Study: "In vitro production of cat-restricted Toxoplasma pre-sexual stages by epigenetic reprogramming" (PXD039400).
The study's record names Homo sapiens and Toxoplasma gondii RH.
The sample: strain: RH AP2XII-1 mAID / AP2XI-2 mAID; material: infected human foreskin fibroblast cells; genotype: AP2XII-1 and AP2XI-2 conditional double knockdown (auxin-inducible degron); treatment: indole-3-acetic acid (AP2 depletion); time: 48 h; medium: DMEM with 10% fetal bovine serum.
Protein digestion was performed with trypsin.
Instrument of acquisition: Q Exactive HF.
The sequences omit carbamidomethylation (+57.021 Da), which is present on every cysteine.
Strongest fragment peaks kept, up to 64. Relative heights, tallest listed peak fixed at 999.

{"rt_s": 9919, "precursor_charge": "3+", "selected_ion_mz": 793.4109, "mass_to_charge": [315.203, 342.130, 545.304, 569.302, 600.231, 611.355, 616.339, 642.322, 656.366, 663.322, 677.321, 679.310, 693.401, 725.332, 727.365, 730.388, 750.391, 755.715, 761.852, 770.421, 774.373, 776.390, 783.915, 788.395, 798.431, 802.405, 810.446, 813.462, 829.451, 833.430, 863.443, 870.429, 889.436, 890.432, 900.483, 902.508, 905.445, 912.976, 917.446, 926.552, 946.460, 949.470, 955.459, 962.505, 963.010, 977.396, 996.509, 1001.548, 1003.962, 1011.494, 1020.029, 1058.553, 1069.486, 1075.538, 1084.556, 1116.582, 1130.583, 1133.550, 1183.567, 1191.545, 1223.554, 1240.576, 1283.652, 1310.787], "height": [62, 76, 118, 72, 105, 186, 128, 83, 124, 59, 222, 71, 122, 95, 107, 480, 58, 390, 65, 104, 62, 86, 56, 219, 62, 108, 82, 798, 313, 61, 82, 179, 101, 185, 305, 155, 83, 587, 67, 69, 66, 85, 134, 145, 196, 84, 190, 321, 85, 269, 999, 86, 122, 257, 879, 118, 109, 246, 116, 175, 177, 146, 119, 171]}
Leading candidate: LPEDVTEDSLRDVVLQHGDLK, probability 90%
Chemical formula: C102H168N28O37 | Intensity explained: 37% | Backbone bonds with an ion: 8 of 20 | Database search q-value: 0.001
Assignments: 342.130 internal-PED, 569.302 y5, 677.321 b12-NH3^2, 755.715 y20^3, 776.390 b14-NH3^2, 810.446 y7, 912.976 y16^2, 962.505 y17^2, 963.010 y17^2+i, 1011.494 y18-NH3^2, 1020.029 y18^2, 1075.538 y19-H2O^2, 1084.556 y19^2, 1116.582 b20^2